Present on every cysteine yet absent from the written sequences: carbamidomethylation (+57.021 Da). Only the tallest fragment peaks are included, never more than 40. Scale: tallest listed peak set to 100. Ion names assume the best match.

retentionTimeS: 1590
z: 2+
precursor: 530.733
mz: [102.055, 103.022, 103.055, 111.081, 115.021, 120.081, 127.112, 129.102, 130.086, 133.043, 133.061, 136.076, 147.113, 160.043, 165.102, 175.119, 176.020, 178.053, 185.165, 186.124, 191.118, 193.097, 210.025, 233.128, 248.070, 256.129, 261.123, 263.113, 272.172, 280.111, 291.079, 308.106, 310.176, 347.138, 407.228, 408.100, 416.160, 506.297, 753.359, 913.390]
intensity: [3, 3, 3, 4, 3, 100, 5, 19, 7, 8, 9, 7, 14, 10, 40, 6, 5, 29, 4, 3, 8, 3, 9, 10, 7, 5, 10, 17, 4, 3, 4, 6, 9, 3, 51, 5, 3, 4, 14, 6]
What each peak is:
147.11: y1
310.18: y2
407.23: y3
506.30: y4
753.36: y6
913.39: y7
308.11: b2
129.10: y1-H2O
130.09: y1-NH3
280.11: a2
233.13: internal PY-CO
248.07: internal CS
261.12: internal PY
347.14: internal SCV
408.10: internal CSC
120.08: imm(F)
133.04: imm(C(cam))
136.08: imm(Y)
Best candidate: FCSCVPYK
Conf.: 99%
Formula: C47H69N11O13S2
Monoisotopic mass: 1059.4518 Da
Bond coverage: 6 of 7
Observed mass: 1059.451 Da

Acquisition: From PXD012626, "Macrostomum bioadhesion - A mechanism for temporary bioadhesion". The sample was obtained from Macrostomum lignano. Conditions of this sample: strain: DV1; material: adhesive footprints. Proteins were subjected to digestion with trypsin. The spectra come from Q Exactive, and fragmentation was by HCD.